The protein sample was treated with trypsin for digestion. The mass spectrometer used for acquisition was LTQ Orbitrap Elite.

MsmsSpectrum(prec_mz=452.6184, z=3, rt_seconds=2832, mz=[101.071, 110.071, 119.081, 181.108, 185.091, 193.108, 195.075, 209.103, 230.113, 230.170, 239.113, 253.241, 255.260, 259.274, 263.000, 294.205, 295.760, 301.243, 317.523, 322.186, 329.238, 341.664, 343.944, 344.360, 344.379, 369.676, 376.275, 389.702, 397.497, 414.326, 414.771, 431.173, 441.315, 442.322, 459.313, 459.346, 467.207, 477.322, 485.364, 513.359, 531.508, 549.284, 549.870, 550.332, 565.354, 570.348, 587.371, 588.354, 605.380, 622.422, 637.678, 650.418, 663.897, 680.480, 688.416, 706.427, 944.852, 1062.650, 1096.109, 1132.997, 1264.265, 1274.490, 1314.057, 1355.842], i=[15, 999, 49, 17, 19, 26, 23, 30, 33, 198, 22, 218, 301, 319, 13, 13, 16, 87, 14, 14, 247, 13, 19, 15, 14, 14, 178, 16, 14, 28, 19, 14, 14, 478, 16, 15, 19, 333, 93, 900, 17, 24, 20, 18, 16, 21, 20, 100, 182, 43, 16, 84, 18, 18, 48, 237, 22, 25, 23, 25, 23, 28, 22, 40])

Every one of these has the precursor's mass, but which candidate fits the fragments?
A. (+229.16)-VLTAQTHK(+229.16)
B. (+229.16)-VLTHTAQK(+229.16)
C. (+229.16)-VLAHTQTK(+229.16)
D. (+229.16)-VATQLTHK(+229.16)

Result: C, (+229.16)-VLAHTQTK(+229.16). Number of matched b and y ions: 3 for A, 3 for B, 8 for C and 2 for D.

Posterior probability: 0.99
Fragment ions: 101.071 is Q immonium, 110.071 is H immonium, 181.108 is int AH-CO, 209.103 is int AH, 230.113 is int TQ, 230.170 is whole tag, 239.113 is int HT, 301.243 is a1, 322.186 is int LAH, 329.238 is b1, 376.275 is y1, 414.326 is a2, 442.322 is b2, 459.313 is y2-H2O, 477.322 is y2, 485.364 is a3, 513.359 is b3, 587.371 is y3-H2O, 588.354 is y3-NH3, 605.380 is y3, 622.422 is a4, 650.418 is b4, 688.416 is y4-H2O, 706.427 is y4, 1355.842 is precursor